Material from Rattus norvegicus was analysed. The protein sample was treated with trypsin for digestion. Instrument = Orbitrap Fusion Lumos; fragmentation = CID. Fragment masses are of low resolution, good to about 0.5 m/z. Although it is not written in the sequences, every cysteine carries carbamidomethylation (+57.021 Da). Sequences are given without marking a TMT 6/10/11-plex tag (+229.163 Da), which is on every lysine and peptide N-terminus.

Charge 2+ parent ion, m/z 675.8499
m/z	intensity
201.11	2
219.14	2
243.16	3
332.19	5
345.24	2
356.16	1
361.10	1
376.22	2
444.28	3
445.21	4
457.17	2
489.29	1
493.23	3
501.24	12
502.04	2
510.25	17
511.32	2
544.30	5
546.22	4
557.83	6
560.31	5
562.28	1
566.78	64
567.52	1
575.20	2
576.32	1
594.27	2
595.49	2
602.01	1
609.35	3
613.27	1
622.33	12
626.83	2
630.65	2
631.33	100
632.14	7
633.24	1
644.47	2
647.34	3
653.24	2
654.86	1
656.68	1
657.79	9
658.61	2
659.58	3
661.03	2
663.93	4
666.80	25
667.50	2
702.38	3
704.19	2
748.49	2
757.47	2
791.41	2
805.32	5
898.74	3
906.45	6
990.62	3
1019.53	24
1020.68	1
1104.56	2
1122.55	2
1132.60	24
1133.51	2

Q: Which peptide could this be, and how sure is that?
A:
* DGSASGTTLLEA: 99%

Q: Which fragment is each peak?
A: 201.11 = y2-H2O, 219.14 = y2, 332.19 = y3, 445.21 = y4, 546.22 = y5, 560.31 = b4, 666.80 = prec-H2O²⁺, 791.41 = y8, 805.32 = b7, 906.45 = b8, 1019.53 = b9, 1020.68 = b9+i, 1132.60 = b10, 1133.51 = b10+i

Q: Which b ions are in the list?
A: b4, b7, b8, b9 and b10.